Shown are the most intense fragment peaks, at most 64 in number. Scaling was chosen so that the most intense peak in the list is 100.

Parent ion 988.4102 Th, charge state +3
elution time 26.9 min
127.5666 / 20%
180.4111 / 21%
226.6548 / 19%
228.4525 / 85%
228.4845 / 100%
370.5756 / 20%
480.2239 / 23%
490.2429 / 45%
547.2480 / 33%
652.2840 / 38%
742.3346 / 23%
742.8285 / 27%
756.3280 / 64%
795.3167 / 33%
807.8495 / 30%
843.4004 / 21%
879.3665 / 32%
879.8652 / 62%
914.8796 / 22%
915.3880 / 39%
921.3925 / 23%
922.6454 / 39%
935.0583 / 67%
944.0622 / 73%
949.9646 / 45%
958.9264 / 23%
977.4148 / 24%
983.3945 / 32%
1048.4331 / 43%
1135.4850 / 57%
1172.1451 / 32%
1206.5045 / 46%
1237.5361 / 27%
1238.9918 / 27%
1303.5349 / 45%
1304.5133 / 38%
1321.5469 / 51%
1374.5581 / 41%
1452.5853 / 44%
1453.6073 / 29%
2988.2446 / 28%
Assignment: TRSSDVHSSGSSDAHMDASGPSDSDMPSR
Certainty: strong, 90%
Mods: none
Monoisotopic mass: 2962.2054 Da
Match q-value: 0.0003
Protein match: U2 snRNP-associated SURP motif-containing protein (U2SURP, O15042)
Precursor neutral mass: 2962.209 Da
Stretches of unproven order: T1-D5, V6-D13, G20-D25, M26-R29
Annotated peaks:
* 490.2429 = y4
* 547.2480 = b5
* 652.2840 = b13^2
* 756.3280 = b15^2
* 795.3167 = y15^2
* 879.3665 = b17^2
* 879.8652 = b17^2 13C
* 914.8796 = b18^2
* 915.3880 = b18^2 13C
* 1048.4331 = y10
* 1135.4850 = y11
* 1206.5045 = y12
* 1303.5349 = b13
* 1304.5133 = y13-17
* 1321.5469 = y13
* 1452.5853 = y14

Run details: organism=Homo sapiens. Conditions of this sample: strain: HEK-293T; material: nuclear extract; extract: mNeonGreen-Trap immunoprecipitation. Proteins were subjected to digestion with trypsin. Instrument: Orbitrap Exploris 480; fragmentation: HCD.